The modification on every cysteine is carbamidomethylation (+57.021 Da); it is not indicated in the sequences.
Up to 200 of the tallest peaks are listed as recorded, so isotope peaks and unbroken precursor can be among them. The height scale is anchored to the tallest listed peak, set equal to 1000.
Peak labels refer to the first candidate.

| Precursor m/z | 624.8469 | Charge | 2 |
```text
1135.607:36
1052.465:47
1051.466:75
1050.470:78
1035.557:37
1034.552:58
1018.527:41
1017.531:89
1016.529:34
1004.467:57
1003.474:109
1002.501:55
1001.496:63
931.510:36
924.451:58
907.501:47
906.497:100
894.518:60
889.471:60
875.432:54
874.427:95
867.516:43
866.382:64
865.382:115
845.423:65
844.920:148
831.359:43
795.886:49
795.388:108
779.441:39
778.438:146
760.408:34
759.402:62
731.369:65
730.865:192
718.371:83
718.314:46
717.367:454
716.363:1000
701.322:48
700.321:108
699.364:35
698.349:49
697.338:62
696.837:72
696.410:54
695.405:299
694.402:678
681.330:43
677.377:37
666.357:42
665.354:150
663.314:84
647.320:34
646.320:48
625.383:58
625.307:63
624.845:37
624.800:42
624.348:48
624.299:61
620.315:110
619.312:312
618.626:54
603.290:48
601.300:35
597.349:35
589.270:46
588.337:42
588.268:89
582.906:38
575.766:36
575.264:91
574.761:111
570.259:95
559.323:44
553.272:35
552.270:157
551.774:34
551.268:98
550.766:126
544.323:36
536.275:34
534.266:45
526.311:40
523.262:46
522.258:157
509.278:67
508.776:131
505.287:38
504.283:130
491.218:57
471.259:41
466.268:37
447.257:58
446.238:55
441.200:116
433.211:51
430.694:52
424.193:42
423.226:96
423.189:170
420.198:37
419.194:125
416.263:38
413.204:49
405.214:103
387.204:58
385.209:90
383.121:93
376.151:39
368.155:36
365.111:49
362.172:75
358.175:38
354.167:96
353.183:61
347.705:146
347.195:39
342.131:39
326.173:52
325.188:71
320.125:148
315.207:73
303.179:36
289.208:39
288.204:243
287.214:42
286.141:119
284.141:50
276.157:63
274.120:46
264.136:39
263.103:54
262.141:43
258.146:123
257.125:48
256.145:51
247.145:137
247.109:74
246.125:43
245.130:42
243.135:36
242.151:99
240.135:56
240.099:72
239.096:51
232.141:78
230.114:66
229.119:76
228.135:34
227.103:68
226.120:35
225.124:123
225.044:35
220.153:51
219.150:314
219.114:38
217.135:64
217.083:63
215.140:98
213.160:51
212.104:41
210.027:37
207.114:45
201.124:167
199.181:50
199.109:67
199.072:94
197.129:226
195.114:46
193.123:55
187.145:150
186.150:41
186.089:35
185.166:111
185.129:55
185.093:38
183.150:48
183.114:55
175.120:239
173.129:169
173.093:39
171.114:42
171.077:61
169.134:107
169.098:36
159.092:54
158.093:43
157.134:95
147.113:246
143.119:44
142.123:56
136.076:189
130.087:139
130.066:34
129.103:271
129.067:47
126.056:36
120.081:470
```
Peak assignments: y1+ +K at 147.11 | y2+ +E at 276.16 | y3+ +F at 423.23 | y4+ +E at 552.27 | y5+ +I at 665.35 | y6+ +L at 778.44 | y7+ +Q at 906.50 | y8+ +Q at 1034.55 | y9+ +T at 1135.61 | b2+ +LT at 215.14 | b4+ +QQ at 471.26 | y1-H2O+ at 129.10 | y1-NH3+ at 130.09 | y2-H2O+ at 258.15 | y3-H2O+ at 405.21 | y7-NH3+ at 889.47 | y8-NH3+ at 1017.53 | y8-H2O++ at 508.78 | b2-H2O+ at 197.13 | b3-H2O+ at 325.19 | b3-NH3+ at 326.17 | a2+ at 187.15 | a3+ at 315.21 | precursor++ at 624.85 | internal-TQQ at 358.18 | Imm-F at 120.08 | y8-H2O++ M+1 at 509.28 | y4+ M+1 at 553.27 | y5+ M+1 at 666.36 | y6+ M+1 at 779.44 | y7+ M+1 at 907.50 | y8-NH3+ M+1 at 1018.53 | y8+ M+1 at 1035.56
ID: LTQQLIEFEK
ID confidence: 0.99
Molecular formula: C57H93N13O18
Calculated mass: 1247.6762 Da
Error: +2.5 ppm
Share of listed intensity explained: 20%
Cleavages seen: 9 of 9
Source protein: Dynamin-binding protein (DNMBP, Q6XZF7)
Position in protein: 552-561
Organism: Homo sapiens
Order not fixed by the main ion series: none

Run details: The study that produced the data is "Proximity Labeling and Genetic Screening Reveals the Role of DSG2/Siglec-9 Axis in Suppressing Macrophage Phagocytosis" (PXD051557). The sample analysed here came from Homo sapiens. Experimental condition: strain: A375 melanoma cell line; material: cells; extract: streptavidin enrichment of biotinylated proteins. The proteins were cleaved with trypsin. Spectra were acquired by HCD fragmentation; the instrument was Q Exactive.